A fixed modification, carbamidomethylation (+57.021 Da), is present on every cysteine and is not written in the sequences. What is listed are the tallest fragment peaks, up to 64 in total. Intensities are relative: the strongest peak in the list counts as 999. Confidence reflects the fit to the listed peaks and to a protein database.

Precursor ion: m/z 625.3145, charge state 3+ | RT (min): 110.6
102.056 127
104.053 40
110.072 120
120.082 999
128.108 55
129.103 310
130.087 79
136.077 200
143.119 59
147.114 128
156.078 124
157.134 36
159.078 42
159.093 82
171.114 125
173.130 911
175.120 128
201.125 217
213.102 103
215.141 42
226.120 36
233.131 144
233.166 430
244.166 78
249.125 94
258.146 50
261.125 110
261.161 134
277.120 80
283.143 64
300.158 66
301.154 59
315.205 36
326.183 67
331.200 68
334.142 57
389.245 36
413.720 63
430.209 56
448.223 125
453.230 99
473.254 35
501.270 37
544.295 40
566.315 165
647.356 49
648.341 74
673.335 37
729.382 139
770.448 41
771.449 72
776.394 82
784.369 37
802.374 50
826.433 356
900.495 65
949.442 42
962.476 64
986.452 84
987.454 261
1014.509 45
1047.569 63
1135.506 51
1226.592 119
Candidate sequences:
#1 SIGDKFPDSTPYIFMR, 0.99
PTMs: none
Elemental formula: C86H128N20O25S
Error: +7.3 ppm
Bonds covered: 10 of 15
Taxon: Candida albicans
Neutral mass: 1872.922 Da
Stretches of unproven order: S1-I2, D4-K5, P7-D8, S9-T10, F14-M15
Peak identities:
102.056 127 ?
104.053 40 immonium M
110.072 120 ?
120.082 999 immonium F
128.108 55 ?
129.103 310 ?
130.087 79 ?
136.077 200 immonium Y
143.119 59 internal IG-CO
147.114 128 ?
156.078 124 ?
157.134 36 ?
159.078 42 ?
159.093 82 ?
171.114 125 internal IG
173.130 911 a2
175.120 128 y1
201.125 217 b2
213.102 103 ?
215.141 42 ?
226.120 36 ?
233.131 144 internal PY-CO
233.166 430 internal IF-CO
244.166 78 ?
249.125 94 ?
258.146 50 b3
261.125 110 internal PY
261.161 134 internal IF
277.120 80 ?
283.143 64 ?
300.158 66 ?
301.154 59 internal GDK
315.205 36 ?
326.183 67 ?
331.200 68 ?
334.142 57 ?
389.245 36 ?
413.720 63 y6^2
430.209 56 ?
448.223 125 internal GDKF
453.230 99 y3
473.254 35 ?
501.270 37 b5
544.295 40 ?
566.315 165 y4
647.356 49 ?
648.341 74 b6
673.335 37 ?
729.382 139 y5
770.448 41 ?
771.449 72 ?
776.394 82 ?
784.369 37 ?
802.374 50 ?
826.433 356 y6
900.495 65 ?
949.442 42 ?
962.476 64 ?
986.452 84 ?
987.454 261 ?
1014.509 45 y8
1047.569 63 ?
1135.506 51 ?
1226.592 119 y10

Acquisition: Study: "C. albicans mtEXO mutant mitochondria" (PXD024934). The origin of the sample is Candida albicans. Proteins were cut into peptides with trypsin. The measurements used LTQ Orbitrap Elite as the mass spectrometer and HCD for fragmentation.